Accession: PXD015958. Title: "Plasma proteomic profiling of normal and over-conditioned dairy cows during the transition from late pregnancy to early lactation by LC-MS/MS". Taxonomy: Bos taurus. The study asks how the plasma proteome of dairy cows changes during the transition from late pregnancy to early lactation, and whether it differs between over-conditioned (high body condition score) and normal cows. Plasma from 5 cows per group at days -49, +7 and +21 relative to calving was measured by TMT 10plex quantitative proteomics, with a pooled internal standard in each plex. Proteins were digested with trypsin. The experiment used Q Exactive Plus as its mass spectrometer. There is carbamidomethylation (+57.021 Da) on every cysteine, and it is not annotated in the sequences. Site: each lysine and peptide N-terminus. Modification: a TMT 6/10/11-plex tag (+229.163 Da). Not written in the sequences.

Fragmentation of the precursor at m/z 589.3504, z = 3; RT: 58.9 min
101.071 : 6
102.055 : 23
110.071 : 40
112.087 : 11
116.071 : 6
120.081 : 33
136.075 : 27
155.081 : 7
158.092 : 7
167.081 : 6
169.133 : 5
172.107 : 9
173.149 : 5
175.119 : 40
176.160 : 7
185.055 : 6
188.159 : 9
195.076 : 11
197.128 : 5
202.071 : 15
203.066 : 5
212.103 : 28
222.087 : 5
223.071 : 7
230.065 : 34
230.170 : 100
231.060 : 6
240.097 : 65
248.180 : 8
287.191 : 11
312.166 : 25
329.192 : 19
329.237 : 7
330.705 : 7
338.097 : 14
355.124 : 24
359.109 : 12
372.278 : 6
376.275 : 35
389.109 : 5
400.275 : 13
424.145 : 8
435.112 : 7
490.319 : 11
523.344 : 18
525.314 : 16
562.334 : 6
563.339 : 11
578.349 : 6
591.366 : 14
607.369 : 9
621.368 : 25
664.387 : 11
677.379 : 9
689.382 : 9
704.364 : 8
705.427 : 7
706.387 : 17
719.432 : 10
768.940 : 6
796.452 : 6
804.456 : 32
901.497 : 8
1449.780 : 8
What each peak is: [(175.119, "y1"), (329.192, "y3"), (525.314, "y5"), (287.191, "b1"), (400.275, "b2"), (563.339, "b3"), (664.387, "b4"), (621.368, "b7++"), (719.432, "b9++"), (158.092, "y1-NH3"), (312.166, "y3-NH3"), (372.278, "a2"), (578.349, "internal YGK"), (112.087, "imm. R-NH3"), (136.075, "imm. Y"), (230.170, "whole tag")]
Best match: GLYTYGKPVPGR (0.99)
Modified residues: only the fixed ones
Backbone bonds with an ion: 7 of 11
From protein: Alpha-2-macroglobulin (A2M, Q7SIH1)
Residues: 252-263
Species: Bos taurus
Precursor neutral mass: 1765.029 Da